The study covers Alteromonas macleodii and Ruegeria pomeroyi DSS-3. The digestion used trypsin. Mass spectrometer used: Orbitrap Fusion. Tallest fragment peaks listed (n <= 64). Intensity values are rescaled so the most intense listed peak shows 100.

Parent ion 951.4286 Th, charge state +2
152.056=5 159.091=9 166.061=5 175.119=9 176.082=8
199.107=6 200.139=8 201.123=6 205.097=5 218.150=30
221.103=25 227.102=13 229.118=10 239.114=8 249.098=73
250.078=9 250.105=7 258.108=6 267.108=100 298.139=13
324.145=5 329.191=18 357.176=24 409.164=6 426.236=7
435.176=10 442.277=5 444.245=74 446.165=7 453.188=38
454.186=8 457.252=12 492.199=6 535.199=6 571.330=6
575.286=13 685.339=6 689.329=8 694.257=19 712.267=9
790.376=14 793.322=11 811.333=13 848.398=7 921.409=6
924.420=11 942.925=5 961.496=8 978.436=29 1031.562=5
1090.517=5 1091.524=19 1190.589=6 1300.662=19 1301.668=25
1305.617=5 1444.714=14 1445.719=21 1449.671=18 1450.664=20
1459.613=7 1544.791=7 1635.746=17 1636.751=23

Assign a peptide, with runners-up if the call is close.
1. EHWGSDVIGMTNMPEAK (99%)

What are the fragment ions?
267.108 = b2, 444.245 = y4, 249.098 = b2-H2O, 453.188 = b3, 218.150 = y2, 978.436 = y9, 1636.751 = y15 13C, 1450.664 = y14 13C, 694.257 = b6-H2O, 1091.524 = y10, 1449.671 = y14, 1635.746 = y15, 790.376 = y7, 575.286 = y5, 227.102 = int PE, 298.139 = int PEA, 811.333 = b7, 793.322 = b7-H2O, 924.420 = b8, 435.176 = b3-H2O, 712.267 = b6, 159.091 = imm W, 239.114 = a2, 689.329 = y6, 200.139 = y2-H2O, 426.236 = y4-H2O, 446.165 = int WGSD, 1190.589 = y11, 492.199 = b4-H2O, 921.409 = y8, 199.107 = int PE-CO, 201.123 = y2-NH3, 1305.617 = y12, 324.145 = int HW
Likely interfering peptide: VEQVGSPLELYNNPANR [z=2] - 175.119 = y1, 229.118 = b2, 357.176 = b3, 457.252 = y4, 685.339 = y6, 848.398 = y7, 1300.662 = y11, 1444.714 = y13